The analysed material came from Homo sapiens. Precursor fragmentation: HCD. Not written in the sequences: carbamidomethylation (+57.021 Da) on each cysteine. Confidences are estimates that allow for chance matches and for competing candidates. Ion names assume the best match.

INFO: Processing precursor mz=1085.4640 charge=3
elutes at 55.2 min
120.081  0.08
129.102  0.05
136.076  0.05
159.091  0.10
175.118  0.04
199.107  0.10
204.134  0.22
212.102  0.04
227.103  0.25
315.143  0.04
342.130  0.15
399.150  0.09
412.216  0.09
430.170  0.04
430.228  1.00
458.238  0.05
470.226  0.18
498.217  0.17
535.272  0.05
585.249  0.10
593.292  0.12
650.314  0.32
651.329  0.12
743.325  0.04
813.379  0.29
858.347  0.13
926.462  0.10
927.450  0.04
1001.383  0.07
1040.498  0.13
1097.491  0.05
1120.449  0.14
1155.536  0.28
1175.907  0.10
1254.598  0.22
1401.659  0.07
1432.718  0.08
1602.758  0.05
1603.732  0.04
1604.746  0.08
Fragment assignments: 204.134 (y2), 430.228 (y4), 593.292 (y5), 650.314 (y6), 813.379 (y7), 926.462 (y8), 1040.498 (y9), 1155.536 (y10), 1254.598 (y11), 1401.659 (y12), 1602.758 (y14), 129.102 (y1-18), 412.216 (y4-18), 199.107 (internal-TP), 212.102 (internal-PN), 227.103 (internal-PE), 120.081 (Imm-F), 136.076 (Imm-Y)
Top candidate: DNEDGVTPNDFDFSVSNFVDNLYGYPEGK
Certainty: 90%
Next best: none in contention
Molecular formula: C144H200N34O53
Monoisotopic mass: 3253.4000 Da
Error: -9.2 ppm
Measured neutral mass: 3253.370 Da